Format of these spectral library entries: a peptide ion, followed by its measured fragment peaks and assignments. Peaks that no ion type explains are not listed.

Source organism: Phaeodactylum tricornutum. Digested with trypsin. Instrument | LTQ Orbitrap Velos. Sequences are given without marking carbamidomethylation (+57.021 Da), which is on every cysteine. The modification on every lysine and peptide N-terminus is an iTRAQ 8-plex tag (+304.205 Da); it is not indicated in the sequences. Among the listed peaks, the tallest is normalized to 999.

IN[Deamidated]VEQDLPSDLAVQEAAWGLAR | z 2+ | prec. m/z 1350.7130
175.118 184 y1+
246.158 47 y2+
300.119 125 internal PSD
305.212 113 cleaved tag
390.301 90 a1+
413.204 87 internal DLPS
416.261 88 y4+
418.294 400 b1+
428.216 33 internal AVQE
484.241 127 internal PSDLA
533.321 999 b2+
602.345 77 y5+
604.398 75 a3+
632.390 163 b3+
673.387 76 y6+
744.414 210 y7+
761.432 183 b4+
889.496 65 b5+
1004.516 455 b6+
1171.623 89 y11+
1284.705 533 y12+
1382.706 46 y13-NH3+
1399.738 47 y13+
1416.706 39 b10+
1583.819 376 y15+
1696.896 191 y16+
Estimated confidence: 0.99

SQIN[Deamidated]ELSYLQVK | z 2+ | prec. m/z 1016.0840
101.071 118 imm(Q)
136.075 479 imm(Y)
229.117 84 internal IN[Deamidated]
242.150 153 internal QI
245.077 77 internal N[Deamidated]E
251.101 114 internal SY
277.155 65 internal YL
358.161 138 internal IN[Deamidated]E
364.187 75 internal LSY
392.241 633 b1+
451.314 999 y1+
492.303 205 a2+
502.288 256 b2-H2O+
520.299 823 b2+
550.384 366 y2+
605.388 201 a3+
633.384 385 b3+
661.418 97 y3-NH3+
678.444 133 y3+
748.410 956 b4+
791.528 119 y4+
849.462 178 a5+
877.451 827 b5+
954.595 77 y5+
990.535 482 b6+
1059.557 493 b7-H2O+
1077.571 431 b7+
1212.631 135 a8+
1222.623 263 b8-H2O+
1240.635 272 b8+
1353.716 180 b9+
1481.779 110 b10+
Estimated confidence: 0.99

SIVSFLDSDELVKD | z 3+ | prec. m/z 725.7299
102.055 222 imm(E)
305.209 411 cleaved tag
392.242 148 b1+
505.326 379 b2+
566.343 999 y2+
604.396 461 b3+
665.410 717 y3+
673.416 324 b4-H2O+
691.428 422 b4+
778.495 245 y4+
820.481 318 b5-H2O+
838.494 532 b5+
951.581 230 b6+
1066.614 213 b7+
1091.570 330 y7-H2O+
1224.635 166 y8+
1268.670 158 b9+
1397.697 277 b10+
Estimated confidence: 0.99